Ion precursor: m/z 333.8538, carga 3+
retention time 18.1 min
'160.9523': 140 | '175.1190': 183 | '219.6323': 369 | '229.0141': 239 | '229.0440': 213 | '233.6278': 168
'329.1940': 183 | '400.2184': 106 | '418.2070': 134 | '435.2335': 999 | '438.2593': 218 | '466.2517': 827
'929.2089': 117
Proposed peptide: RATHVPYR (prob. 0.99)
Molecular formula: C44H70N16O11; Monoisotopic mass: 998.5410 Da; Bond coverage: 4 of 7; Source protein: Kinesin-like protein KIF21A (KIF21A, Q7Z4S6); Residues: 317-324; Organism: Homo sapiens; Neutral mass: 998.540 Da; Order taken from the database: R1-T3, P6-Y7
Fragment matches:
m/z 175.1190: y1
m/z 435.2335: y3
m/z 329.1940: b3
m/z 466.2517: b4
m/z 233.6278: b4^2+
m/z 418.2070: y3-NH3
m/z 438.2593: a4

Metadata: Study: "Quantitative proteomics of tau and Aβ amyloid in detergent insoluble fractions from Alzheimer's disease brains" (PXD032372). Organism: Homo sapiens. The digesting enzyme was trypsin. The fragmentation method was HCD, and the measurements were made on Orbitrap Eclipse.